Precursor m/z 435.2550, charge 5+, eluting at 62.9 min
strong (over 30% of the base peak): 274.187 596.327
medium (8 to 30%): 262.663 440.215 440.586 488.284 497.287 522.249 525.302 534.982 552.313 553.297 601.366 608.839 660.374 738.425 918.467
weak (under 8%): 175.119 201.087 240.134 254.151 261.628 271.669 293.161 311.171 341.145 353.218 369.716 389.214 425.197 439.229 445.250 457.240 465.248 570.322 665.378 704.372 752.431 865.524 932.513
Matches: {"QKAELLGIKPENIHIVDVR": "99%"}
Mods: none; Formula: C97H166N28O28; Precursor error: -1.8 ppm; Intensity explained: 76%; From protein: Argininosuccinate synthase (argG, A1AZB7); Position in protein: 51-69; Measured neutral mass: 2171.239 Da; Order taken from the database: Q1-E4, G7-I8, P10-I13
Ion assignments:
175.12	y(1)
274.19	y(2)
389.21	y(3)
488.28	y(4)
601.37	y(5)
738.43	y(6)
369.72	y(6)++
596.33	y(10)++
660.37	y(11)++
440.59	y(11)+++
497.29	y(13)+++
534.98	y(14)+++
457.24	b(4)
570.32	b(5)
240.13	b(2)-NH3
311.17	b(3)-NH3
439.23	b(4)-H2O
440.22	b(4)-NH3
552.31	b(5)-H2O
553.30	b(5)-NH3
201.09	internal AE
341.15	internal PEN
465.25	internal HIVD
704.37	internal PENIHI

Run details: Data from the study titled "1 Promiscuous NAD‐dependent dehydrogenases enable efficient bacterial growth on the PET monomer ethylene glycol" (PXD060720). The sample was prepared from Paracoccus denitrificans SD1. Sample conditions: material: cells. Cleavage enzyme: trypsin. The instrument in this experiment was Orbitrap Exploris 480; ions were fragmented by HCD.